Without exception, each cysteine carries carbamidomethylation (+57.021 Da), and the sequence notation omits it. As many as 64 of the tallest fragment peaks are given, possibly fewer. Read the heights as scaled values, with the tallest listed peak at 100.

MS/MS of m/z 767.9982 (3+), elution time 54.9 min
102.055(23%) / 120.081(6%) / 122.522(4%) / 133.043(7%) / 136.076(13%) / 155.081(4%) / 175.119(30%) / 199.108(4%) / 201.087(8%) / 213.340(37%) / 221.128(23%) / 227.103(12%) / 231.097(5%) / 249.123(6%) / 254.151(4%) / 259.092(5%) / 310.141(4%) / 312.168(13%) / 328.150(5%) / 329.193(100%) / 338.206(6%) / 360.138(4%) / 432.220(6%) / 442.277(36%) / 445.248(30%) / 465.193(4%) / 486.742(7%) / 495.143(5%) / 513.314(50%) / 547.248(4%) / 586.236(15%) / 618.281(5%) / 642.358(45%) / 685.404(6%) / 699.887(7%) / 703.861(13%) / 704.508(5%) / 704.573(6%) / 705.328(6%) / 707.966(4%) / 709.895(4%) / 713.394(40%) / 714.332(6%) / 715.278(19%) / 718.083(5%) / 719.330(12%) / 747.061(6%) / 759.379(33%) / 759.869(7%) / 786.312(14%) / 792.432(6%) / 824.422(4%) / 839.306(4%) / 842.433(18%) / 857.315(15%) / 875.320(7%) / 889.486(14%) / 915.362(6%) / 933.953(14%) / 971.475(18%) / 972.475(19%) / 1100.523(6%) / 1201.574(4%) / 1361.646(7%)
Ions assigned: 102.055 is imm. E, 120.081 is imm. F, 133.043 is imm. C(cam), 136.076 is imm. Y, 155.081 is int PG, 175.119 is y1, 199.108 is int PE-28, 201.087 is int EA, 221.128 is a2, 227.103 is int PE, 231.097 is int ET, 249.123 is b2, 259.092 is int EE, 310.141 is int PET-18, 312.168 is y3-17, 328.150 is int PET, 329.193 is y3, 360.138 is int ETE, 442.277 is y4, 465.193 is b4, 513.314 is y5, 586.236 is int PETEE, 642.358 is y6, 705.328 is y13-18^2, 713.394 is y7, 714.332 is y13^2, 715.278 is int PETEEE, 824.422 is y8-18, 842.433 is y8, 857.315 is b7-18, 875.320 is b7, 971.475 is y9, 972.475 is y9 isotope, 1100.523 is y10, 1201.574 is y11
Rank 1: TFSECSYPETEEEAEALPGR - very strong, 99%
Modified residues: only the fixed ones
Formula: C97H144N24O39S
Backbone bonds with an ion: 13 of 19
Source protein: DENN domain-containing protein 2B (Dennd2b, Q924W7)
Protein positions: 228-247
Neutral mass: 2300.973 Da
Order not shown by the fragments: T1-F2, S3-E4, C5-Y7, P8-E9, P18-G19

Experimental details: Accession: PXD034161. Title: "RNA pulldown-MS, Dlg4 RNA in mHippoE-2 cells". Species: Mus musculus. Recorded for this sample: strain: mHippoE-2; material: hippocampal cell line lysate; extract: RNA pulldown, streptavidin-agarose, biotin elution. Proteolytic enzyme: trypsin. These spectra were measured on Q Exactive HF.